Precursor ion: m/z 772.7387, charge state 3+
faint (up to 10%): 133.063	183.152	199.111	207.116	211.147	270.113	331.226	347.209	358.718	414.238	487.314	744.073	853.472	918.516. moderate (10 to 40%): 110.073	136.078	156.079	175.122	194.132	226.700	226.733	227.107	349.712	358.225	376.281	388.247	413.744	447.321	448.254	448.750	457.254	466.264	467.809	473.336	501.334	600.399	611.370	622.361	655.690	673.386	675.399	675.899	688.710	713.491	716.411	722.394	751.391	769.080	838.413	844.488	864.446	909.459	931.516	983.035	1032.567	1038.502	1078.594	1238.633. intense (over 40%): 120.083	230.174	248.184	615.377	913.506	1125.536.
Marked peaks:
  175.122 y(1)+ +R
  347.209 y(3)+ +TA
  751.391 y(6)+ +FQE
  838.413 y(7)+ +S
  909.459 y(8)+ +A
  1038.502 y(9)+ +E
  1125.536 y(10)+ +S
  1238.633 y(11)+ +I
  388.247 b(2)+ +[TMT6plex]-AS
  501.334 b(3)+ +L
  615.377 b(4)+ +N
  844.488 b(6)+ +TQ
  931.516 b(7)+ +S
  1078.594 b(8)+ +F
  913.506 b(7)-H2O+
  473.336 a(3)+
  457.254 internal-LNTQ
  120.083 imm. F
  230.174 whole tag
Top hit: [TMT6plex]-ASLNTQSFISEASFQETAR (confidence 0.99)
Molecular formula: C97[13C]4H159N26[15N]O35
Precursor mass error: +14.9 ppm
Share of listed intensity explained: 45%
Bond coverage: 13 of 18
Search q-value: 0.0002
Protein: DNA-directed RNA polymerase subunit beta'' (rpoC2, P56764)
Position in protein: 1272-1290

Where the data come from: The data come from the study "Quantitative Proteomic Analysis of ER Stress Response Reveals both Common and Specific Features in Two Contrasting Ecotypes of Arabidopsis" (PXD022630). The sample derives from Arabidopsis thaliana. Experimental condition: material: whole seedlings. Proteins were proteolysed with trypsin. Instrument used: Q Exactive. Fragmentation used: HCD.